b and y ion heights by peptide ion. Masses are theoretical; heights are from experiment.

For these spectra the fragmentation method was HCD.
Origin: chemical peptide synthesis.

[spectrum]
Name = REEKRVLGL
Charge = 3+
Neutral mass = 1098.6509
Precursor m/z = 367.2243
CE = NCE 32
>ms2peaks
350.198: 100.0 [b5 2+]
484.785: 81.0 [b8 2+]
132.102: 55.0 [y1]
189.123: 24.0 [y2]
399.733: 24.0 [b6 2+]
456.275: 21.0 [b7 2+]
286.151: 16.0 [b2]
415.194: 16.0 [b3]
543.289: 8.0 [b4]
557.377: 6.0 [y5]
343.240: 2.0 [y6 2+]
302.207: 1.0 [y3]

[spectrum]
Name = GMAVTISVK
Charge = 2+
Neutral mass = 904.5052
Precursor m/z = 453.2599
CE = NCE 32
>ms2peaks
717.451: 100.0 [y7]
189.069: 77.0 [b2]
547.345: 71.0 [y5]
333.213: 44.0 [y3]
646.413: 44.0 [y6]
260.106: 32.0 [b3]
446.297: 17.0 [y4]
147.113: 16.0 [y1]
246.181: 12.0 [y2]
359.175: 2.0 [b4]

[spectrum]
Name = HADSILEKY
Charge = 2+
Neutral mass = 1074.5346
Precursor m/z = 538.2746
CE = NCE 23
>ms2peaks
766.373: 100.0 [b7]
637.330: 36.0 [b6]
310.176: 34.0 [y2]
182.081: 25.0 [y1]
209.103: 20.0 [b2]
867.446: 20.0 [y7]
938.483: 19.0 [y8]
894.468: 18.0 [b8]
524.246: 12.0 [b5]
439.219: 10.0 [y3]
447.738: 10.0 [b8 2+]
752.419: 9.0 [y6]
552.303: 6.0 [y4]
324.130: 4.0 [b3]

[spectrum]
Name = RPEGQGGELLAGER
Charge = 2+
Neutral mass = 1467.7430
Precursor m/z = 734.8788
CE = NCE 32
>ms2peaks
175.119: 100.0 [y1]
1312.649: 84.0 [y13]
1086.554: 74.0 [y11]
811.369: 58.0 [b8]
1294.639: 53.0 [b13]
383.204: 45.0 [b3]
924.453: 42.0 [b9]
1037.537: 42.0 [b10]
658.388: 39.0 [y6]
254.161: 37.0 [b2]
1215.596: 29.0 [y12]
1108.575: 28.0 [b11]
656.828: 27.0 [y13 2+]
901.474: 23.0 [y9]
519.272: 13.0 [b10 2+]
462.730: 12.0 [b9 2+]
1165.596: 11.0 [b12]
432.220: 10.0 [y4]
568.284: 9.0 [b5]
844.452: 9.0 [y8]
545.304: 7.0 [y5]
554.791: 7.0 [b11 2+]
361.183: 6.0 [y3]
406.188: 6.0 [b8 2+]
682.327: 6.0 [b7]

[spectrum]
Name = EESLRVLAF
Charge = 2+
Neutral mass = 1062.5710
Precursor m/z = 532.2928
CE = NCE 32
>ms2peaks
166.086: 100.0 [y1]
805.493: 65.0 [y7]
237.123: 38.0 [y2]
898.499: 29.0 [b8]
827.462: 28.0 [b7]
714.378: 14.0 [b6]
605.377: 12.0 [y5]
259.092: 8.0 [b2]
615.310: 8.0 [b5]
718.461: 8.0 [y6]
934.536: 6.0 [y8]
357.693: 2.0 [b6 2+]
350.207: 1.0 [y3]

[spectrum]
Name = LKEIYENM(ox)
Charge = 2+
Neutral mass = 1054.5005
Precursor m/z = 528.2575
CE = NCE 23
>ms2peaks
166.053: 100.0 [y1]
572.202: 62.0 [y4]
890.462: 50.0 [b7]
484.313: 46.0 [b4]
280.096: 37.0 [y2]
647.376: 24.0 [b5]
776.419: 24.0 [b6]
409.139: 18.0 [y3]
242.186: 17.0 [b2]
371.229: 14.0 [b3]
814.329: 14.0 [y6]
942.424: 7.0 [y7]
685.286: 5.0 [y5]

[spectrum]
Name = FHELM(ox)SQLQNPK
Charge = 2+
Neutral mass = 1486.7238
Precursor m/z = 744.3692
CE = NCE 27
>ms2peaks
285.135: 100.0 [b2]
414.177: 53.0 [b3]
670.835: 48.0 [y11 2+]
1203.604: 47.0 [y10]
244.166: 38.0 [y2]
1074.561: 25.0 [y9]
814.442: 22.0 [y7]
358.208: 20.0 [y3]
961.477: 18.0 [y8]
527.261: 17.0 [b4]
1244.573: 15.0 [b10]
674.297: 12.0 [b5]
599.351: 10.0 [y5]
1130.530: 10.0 [b9]
486.267: 9.0 [y4]
1002.471: 7.0 [b8]
889.387: 6.0 [b7]
761.329: 3.0 [b6]
147.113: 2.0 [y1]
622.790: 2.0 [b10 2+]

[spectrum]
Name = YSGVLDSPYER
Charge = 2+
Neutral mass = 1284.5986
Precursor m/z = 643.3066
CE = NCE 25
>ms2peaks
879.421: 100.0 [y7]
766.337: 63.0 [y6]
651.310: 39.0 [y5]
1035.510: 36.0 [y9]
407.193: 23.0 [b4]
251.103: 19.0 [b2]
308.124: 19.0 [b3]
564.278: 16.0 [y4]
1122.543: 14.0 [y10]
520.277: 8.0 [b5]
978.489: 7.0 [y8]
635.304: 5.0 [b6]
561.775: 4.0 [y10 2+]
175.119: 3.0 [y1]
440.214: 3.0 [y7 2+]
518.259: 2.0 [y9 2+]
722.336: 2.0 [b7]

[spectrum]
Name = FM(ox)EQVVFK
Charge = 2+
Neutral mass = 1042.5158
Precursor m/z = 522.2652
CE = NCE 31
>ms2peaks
749.419: 100.0 [y6]
294.181: 81.0 [y2]
147.113: 46.0 [y1]
896.455: 31.0 [y7]
393.250: 29.0 [y3]
295.111: 26.0 [b2]
620.377: 17.0 [y5]
651.281: 14.0 [b5]
492.318: 13.0 [y4]
448.731: 12.0 [y7 2+]
552.212: 10.0 [b4]
424.154: 8.0 [b3]

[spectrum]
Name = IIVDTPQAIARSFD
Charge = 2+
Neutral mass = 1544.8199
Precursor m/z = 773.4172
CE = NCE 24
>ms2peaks
1004.516: 100.0 [y9]
227.175: 98.0 [b2]
1319.659: 45.0 [y12]
595.283: 39.0 [y5]
542.318: 38.0 [b5]
1220.591: 38.0 [y11]
502.762: 31.0 [y9 2+]
660.333: 28.0 [y12 2+]
326.244: 22.0 [b3]
1105.564: 19.0 [y10]
441.271: 18.0 [b4]
708.367: 14.0 [y6]
524.246: 12.0 [y4]
779.405: 12.0 [y7]
553.285: 11.0 [y10 2+]
951.551: 8.0 [b9]
838.467: 7.0 [b8]
633.364: 6.0 [b12 2+]
706.898: 6.0 [b13 2+]
716.875: 6.0 [y13 2+]
281.113: 5.0 [y2]
368.145: 4.0 [y3]
907.463: 4.0 [y8]
589.848: 3.0 [b11 2+]
1022.588: 3.0 [b10]
1178.689: 3.0 [b11]
767.430: 2.0 [b7]
1265.721: 2.0 [b12]
639.371: 1.0 [b6]
1432.743: 1.0 [y13]

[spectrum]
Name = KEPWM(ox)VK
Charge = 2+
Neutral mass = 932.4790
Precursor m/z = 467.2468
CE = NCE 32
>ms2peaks
676.349: 100.0 [y5]
338.678: 23.3 [y5 2+]
393.217: 16.7 [y3]
579.296: 12.2 [y4]
258.145: 11.1 [b2]
787.381: 11.1 [b6]
147.113: 8.9 [y1]
805.391: 8.9 [y6]
246.181: 4.4 [y2]
290.152: 1.1 [y4 2+]

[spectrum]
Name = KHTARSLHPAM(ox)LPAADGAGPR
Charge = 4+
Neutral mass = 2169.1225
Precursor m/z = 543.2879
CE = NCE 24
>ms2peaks
680.369: 100.0 [b12 2+]
453.915: 63.1 [b12 3+]
416.221: 57.9 [b11 3+]
572.279: 57.9 [y6]
406.206: 52.6 [y9 2+]
509.945: 42.1 [b14 3+]
623.827: 42.1 [b11 2+]
643.316: 42.1 [y7]
811.406: 42.1 [y9]
457.252: 36.8 [y5]
681.379: 36.8 [b6]
764.414: 31.6 [b14 2+]
329.193: 26.3 [y3]
486.266: 26.3 [b13 3+]
571.967: 26.3 [b16 3+]
714.353: 21.1 [y8]
799.933: 15.8 [b15 2+]
286.643: 10.5 [y6 2+]
400.230: 10.5 [y4]
466.265: 10.5 [b8 2+]
533.624: 10.5 [b15 3+]
550.310: 10.5 [b10 2+]
590.974: 5.3 [b17 3+]

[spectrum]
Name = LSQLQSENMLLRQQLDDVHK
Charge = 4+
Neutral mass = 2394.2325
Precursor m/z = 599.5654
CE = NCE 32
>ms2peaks
626.344: 100.0 [y10 2+]
682.886: 89.0 [y11 2+]
805.428: 66.0 [y13 2+]
748.406: 42.0 [y12 2+]
329.182: 40.0 [b3]
284.172: 32.0 [y2]
913.465: 31.0 [y15 2+]
383.240: 26.0 [y3]
569.802: 25.0 [y9 2+]
570.325: 25.0 [b5]
147.113: 24.0 [y1]
613.294: 21.0 [y5]
442.266: 20.0 [b4]
201.123: 18.0 [b2]
726.378: 18.0 [y6]
498.267: 17.0 [y4]
900.442: 11.0 [b8]
977.494: 11.0 [y16 2+]
869.949: 9.0 [y14 2+]
1034.036: 9.0 [y17 2+]
499.273: 7.0 [y12 3+]
732.379: 7.0 [y18 3+]
786.399: 6.0 [b7]
1031.483: 6.0 [b9]
657.357: 5.0 [b6]
609.312: 4.0 [y15 3+]
761.390: 4.0 [y19 3+]
854.437: 4.0 [y7]
307.151: 3.0 [y5 2+]
363.693: 3.0 [y6 2+]
771.409: 3.0 [b13 2+]